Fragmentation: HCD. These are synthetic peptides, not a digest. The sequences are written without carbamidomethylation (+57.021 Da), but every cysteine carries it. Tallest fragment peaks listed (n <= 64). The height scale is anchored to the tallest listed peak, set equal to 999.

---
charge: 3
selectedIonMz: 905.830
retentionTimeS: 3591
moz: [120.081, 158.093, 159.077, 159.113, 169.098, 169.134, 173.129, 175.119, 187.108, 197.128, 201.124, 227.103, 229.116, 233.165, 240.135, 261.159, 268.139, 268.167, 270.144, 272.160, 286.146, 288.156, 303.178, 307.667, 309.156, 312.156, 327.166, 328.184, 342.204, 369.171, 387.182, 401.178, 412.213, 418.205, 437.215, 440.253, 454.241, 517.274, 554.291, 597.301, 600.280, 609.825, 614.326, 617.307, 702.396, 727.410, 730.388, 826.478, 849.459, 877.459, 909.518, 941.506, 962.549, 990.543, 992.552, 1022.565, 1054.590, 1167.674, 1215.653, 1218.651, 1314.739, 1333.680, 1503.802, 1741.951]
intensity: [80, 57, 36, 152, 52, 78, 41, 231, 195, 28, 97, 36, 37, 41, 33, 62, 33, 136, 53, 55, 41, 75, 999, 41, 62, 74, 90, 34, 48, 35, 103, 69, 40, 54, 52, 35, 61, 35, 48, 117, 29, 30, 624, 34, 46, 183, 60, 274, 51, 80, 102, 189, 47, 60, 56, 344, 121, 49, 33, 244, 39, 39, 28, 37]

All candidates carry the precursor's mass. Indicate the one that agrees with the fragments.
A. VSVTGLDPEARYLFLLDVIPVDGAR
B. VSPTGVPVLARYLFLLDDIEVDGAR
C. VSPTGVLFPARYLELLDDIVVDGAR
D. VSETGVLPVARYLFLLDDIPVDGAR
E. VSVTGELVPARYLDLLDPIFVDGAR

Best fit: A
Ion matches (b and y): 16 for A, 5 for B, 5 for C, 8 for D and 6 for E.

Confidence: very high, 99%
Assigned peaks: imm. F = 120.081, y1-17 = 158.093, internal TG = 159.077, a2 = 159.113, b2-18 = 169.098, internal PV-28 = 169.134, internal VT-28 = 173.129, y1 = 175.119, b2 = 187.108, internal PV = 197.128, internal VT = 201.124, internal PE = 227.103, internal LF-28 = 233.165, internal LF = 261.159, b3-18 = 268.167, internal SVT-18 = 270.144, internal TGL = 272.160, internal SVT = 288.156, y3 = 303.178, y6^2 = 307.667, internal PVD = 312.156, internal LDV = 328.184, internal LLD = 342.204, y4-17 = 401.178, y4 = 418.205, internal PEAR = 454.241, y5 = 517.274, b11-18^2 = 554.291, y6-17 = 597.301, y6 = 614.326, internal PEARY = 617.307, y7 = 727.410, internal PEARYL = 730.388, y8 = 826.478, y16^2 = 909.518, y9 = 941.506, y18^2 = 1022.565, y10 = 1054.590, y11 = 1167.674, y22^2 = 1215.653, y12 = 1314.739